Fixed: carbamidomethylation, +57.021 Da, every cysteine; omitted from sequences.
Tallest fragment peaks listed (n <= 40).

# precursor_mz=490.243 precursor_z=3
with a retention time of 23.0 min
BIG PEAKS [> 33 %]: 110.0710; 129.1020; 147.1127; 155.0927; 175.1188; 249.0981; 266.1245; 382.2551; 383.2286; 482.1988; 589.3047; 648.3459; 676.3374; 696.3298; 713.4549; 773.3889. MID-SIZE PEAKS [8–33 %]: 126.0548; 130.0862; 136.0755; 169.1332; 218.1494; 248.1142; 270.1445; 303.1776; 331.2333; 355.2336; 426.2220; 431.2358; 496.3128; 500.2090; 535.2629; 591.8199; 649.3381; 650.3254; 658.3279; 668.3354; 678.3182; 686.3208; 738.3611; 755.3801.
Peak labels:
| m/z | ion |
|---|---|
| 175.1188 | y(1) +R |
| 303.1776 | y(2) +Q |
| 431.2358 | y(3) +Q |
| 589.3047 | y(5) +GT |
| 676.3374 | y(6) +S |
| 773.3889 | y(7) +P |
| 591.8199 | y(11)^2 |
| 649.3381 | y(12)^2 +D |
| 500.2090 | b(4) |
| 696.3298 | b(6) +PV |
| 658.3279 | y(6)-18 |
| 755.3801 | y(7)-18 |
| 482.1988 | b(4)-18 |
| 678.3182 | b(6)-18 |
| 668.3354 | a(6) |
Interpretation: (ac)-EDGRPVPSGTQQR, 99%
Modifications: acetylation on the N-terminus
Chemical formula: C59H97N21O23
Explained intensity: 34%
Measured neutral mass: 1467.707 Da
Order not shown by the fragments: G3-R4, P5-V6, G9-T10

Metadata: Sample: Homo sapiens. Sample details: clinical group: histologically normal; time: adult; material: urinary bladder; extract: SDS-PAGE gel protein fractionation; method: gel fractionation, LTQ Orbitrap Elite; fraction: 12. Digestion protease: trypsin. Fragmentation method: HCD.